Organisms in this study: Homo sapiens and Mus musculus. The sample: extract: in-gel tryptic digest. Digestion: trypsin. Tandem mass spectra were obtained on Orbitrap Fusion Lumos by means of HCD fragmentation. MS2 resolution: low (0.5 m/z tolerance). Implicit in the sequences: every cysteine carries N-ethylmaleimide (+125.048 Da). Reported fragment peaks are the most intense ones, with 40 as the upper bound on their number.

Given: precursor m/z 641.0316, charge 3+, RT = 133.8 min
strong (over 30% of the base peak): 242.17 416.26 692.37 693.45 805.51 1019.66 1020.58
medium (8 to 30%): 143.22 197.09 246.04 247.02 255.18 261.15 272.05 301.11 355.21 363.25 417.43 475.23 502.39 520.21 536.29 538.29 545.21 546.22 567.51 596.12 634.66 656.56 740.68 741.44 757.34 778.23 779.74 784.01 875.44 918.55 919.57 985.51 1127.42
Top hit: AAVIFADTLTLLFEGIAR
ID confidence: 0.99
Mods: none; Elemental formula: C90H145N21O25; Monoisotopic mass: 1920.0720 Da; Explained intensity: 62%; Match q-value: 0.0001; Neutral mass: 1920.073 Da
Marked peaks:
  246.04 y2
  416.26 y4
  545.21 y5
  692.37 y6
  805.51 y7
  918.55 y8
  1019.66 y9
  784.01 y14^2
  143.22 b2
  242.17 b3
  355.21 b4
  985.51 b10-H2O
  502.39 b5 or b10^2
  417.43 y4 13C
  693.45 y6 13C
  919.57 y8 13C
  1020.58 y9 13C